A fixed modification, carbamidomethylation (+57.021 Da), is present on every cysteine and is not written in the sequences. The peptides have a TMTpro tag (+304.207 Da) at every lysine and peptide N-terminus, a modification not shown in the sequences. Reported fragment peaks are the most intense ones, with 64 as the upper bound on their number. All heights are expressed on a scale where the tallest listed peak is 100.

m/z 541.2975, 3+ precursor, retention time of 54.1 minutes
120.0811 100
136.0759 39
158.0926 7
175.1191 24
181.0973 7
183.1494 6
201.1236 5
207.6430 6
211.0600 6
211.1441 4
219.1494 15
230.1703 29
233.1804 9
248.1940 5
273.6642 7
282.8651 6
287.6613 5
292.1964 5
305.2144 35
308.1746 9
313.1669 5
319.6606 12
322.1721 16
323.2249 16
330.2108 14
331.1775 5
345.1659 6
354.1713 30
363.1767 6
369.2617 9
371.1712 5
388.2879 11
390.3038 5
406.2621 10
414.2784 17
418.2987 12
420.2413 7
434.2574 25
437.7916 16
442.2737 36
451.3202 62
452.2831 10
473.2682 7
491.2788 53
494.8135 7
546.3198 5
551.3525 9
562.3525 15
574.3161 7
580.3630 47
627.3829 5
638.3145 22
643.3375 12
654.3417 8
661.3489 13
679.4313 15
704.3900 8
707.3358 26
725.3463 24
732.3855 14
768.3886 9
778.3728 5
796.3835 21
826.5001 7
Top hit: EGM(+15.99)SAFVEK
Chance of being right: 0.99
Mods: oxidation on M3
Chemical formula: C59[13C]14H118N12[15N]4O22S
Mass error: +1.7 ppm
Backbone bonds with an ion: 8 of 8
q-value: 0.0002
Observed mass: 1620.871 Da
Explained peaks:
120.0811: immonium F
451.3202: y1
491.2788: b2
580.3630: y2
305.2144: cleaved tag
707.3358: b4-H2O
434.2574: b1
725.3463: b4
638.3145: b3
796.3835: b5
679.4313: y3
562.3525: y2-H2O
732.3855: b5-CH4SO
661.3489: b4-CH4SO
406.2621: a1
768.3886: a5
574.3161: b3-CH4SO
826.5001: y4
473.2682: b2-H2O
778.3728: b5-H2O

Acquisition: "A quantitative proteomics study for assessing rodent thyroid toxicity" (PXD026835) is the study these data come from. Species: Rattus norvegicus. Digest: trypsin. The measurements used Q Exactive HF as the mass spectrometer and HCD for fragmentation.